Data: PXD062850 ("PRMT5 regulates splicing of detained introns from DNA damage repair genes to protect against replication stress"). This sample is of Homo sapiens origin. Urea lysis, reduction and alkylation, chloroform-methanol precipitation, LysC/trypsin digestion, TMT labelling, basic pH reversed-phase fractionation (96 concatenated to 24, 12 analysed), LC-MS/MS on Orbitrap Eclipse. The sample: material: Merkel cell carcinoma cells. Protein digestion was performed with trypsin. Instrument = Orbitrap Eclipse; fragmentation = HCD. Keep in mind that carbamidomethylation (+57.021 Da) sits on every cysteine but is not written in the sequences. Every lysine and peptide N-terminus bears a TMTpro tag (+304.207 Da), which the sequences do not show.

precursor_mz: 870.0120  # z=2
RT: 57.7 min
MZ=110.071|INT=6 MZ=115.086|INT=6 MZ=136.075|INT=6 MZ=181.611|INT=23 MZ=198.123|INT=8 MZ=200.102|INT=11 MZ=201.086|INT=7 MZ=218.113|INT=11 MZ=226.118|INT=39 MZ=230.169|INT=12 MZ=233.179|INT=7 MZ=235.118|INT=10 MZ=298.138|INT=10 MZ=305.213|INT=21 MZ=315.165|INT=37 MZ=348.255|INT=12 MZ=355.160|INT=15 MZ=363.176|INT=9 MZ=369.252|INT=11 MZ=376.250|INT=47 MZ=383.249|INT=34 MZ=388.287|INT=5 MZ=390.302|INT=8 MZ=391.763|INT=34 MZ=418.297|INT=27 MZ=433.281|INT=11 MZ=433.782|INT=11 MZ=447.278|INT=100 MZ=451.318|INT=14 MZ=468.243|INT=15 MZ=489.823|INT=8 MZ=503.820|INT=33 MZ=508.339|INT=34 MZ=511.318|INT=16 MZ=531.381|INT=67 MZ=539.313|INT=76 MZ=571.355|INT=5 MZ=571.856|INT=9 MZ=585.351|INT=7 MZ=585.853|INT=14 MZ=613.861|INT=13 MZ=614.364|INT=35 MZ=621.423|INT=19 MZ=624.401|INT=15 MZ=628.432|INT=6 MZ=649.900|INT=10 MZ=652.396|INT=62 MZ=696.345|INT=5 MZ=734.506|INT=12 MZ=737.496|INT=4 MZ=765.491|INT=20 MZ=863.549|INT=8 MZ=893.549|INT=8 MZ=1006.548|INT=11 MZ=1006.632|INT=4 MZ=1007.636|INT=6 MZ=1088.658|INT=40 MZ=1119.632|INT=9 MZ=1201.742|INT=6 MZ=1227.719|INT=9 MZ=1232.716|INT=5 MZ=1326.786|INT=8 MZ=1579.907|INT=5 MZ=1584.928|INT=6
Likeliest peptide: LLPHQLYGVVPQA
ID confidence: 99%
Elemental formula: C76[13C]7H132N18[15N]2O20; Share of listed intensity explained: 28%; From protein: DNA repair protein XRCC1 (XRCC1, P18887); Location: 621-633; Species: Homo sapiens; Order not fixed by the main ion series: Q12-A13
Marked peaks: 218.113 [y2 +QA]; 315.165 [y3 +P]; 418.297 [b1 +L]; 531.381 [b2 +L]; 628.432 [b3 +P]; 765.491 [b4 +H]; 893.549 [b5 +Q]; 1006.632 [b6 +L]; 503.820 [b6++]; 585.351 [b7++ +Y]; 613.861 [b8++ +G]; 200.102 [y2-H2O]; 201.086 [y2-NH3]; 298.138 [y3-NH3]; 390.302 [a1]; 737.496 [a4]; 363.176 [int PHQ]; 696.345 [int PHQLYG]; 110.071 [immonium H]; 136.075 [immonium Y]; 305.213 [whole tag]; 1007.636 [b6 13C]